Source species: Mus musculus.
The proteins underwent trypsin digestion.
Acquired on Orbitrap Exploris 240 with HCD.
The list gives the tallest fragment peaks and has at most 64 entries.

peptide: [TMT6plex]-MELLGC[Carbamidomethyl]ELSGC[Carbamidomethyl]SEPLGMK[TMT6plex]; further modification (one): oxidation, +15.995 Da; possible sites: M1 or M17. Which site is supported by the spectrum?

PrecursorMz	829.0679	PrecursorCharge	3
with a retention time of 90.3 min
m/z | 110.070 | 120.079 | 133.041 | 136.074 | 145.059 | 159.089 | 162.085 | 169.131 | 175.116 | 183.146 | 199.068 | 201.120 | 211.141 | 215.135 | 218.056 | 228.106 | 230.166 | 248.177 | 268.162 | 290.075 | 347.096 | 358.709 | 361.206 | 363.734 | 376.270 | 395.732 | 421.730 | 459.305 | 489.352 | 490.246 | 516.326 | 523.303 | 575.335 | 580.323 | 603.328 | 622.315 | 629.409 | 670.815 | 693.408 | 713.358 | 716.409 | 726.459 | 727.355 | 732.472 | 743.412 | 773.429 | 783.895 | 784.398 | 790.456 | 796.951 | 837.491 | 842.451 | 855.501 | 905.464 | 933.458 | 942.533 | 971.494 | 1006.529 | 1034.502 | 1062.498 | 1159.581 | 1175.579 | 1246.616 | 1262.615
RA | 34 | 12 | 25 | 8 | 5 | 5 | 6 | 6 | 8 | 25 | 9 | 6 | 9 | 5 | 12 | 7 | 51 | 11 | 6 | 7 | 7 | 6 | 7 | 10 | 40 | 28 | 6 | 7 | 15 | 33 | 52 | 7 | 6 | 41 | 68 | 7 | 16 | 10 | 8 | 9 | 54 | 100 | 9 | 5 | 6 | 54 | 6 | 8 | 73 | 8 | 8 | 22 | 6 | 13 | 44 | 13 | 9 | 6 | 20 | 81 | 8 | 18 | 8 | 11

The site turns out to be M17: [TMT6plex]-MELLGC[Carbamidomethyl]ELSGC[Carbamidomethyl]SEPLGM[Oxidation]K[TMT6plex]. Judged by b(3)+ at 603.328, y(5)+ at 790.456 and b(7)+ at 1062.498, the fit is to M17 and not to M1.

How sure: 99%
Fragment assignments: 133.041 imm(C(cam)); 145.059 internal SG; 183.146 internal PL-CO; 201.120 internal LS; 211.141 internal PL; 218.056 internal GC[Carbamidomethyl]; 230.166 cleaved tag; 268.162 internal PLG; 290.075 internal C[Carbamidomethyl]E; 347.096 internal GC[Carbamidomethyl]E; 361.206 b(1)+; 363.734 y(5)-CH4SO++; 376.270 y(1)+; 395.732 y(5)++; 459.305 y(2)-CH4SO+; 490.246 b(2)+; 516.326 y(3)-CH4SO+; 523.303 y(2)+; 575.335 a(3)+; 580.323 y(3)+; 603.328 b(3)+; 629.409 y(4)-CH4SO+; 693.408 y(4)+; 716.409 b(4)+; 726.459 y(5)-CH4SO+; 773.429 b(5)+; 790.456 y(5)+; 855.501 y(6)-CH4SO+; 905.464 a(6)+; 933.458 b(6)+; 942.533 y(7)-CH4SO+; 1006.529 y(7)+; 1034.502 a(7)+; 1062.498 b(7)+; 1159.581 y(9)-CH4SO+; 1175.579 b(8)+; 1246.616 y(10)-CH4SO+; 1262.615 b(9)+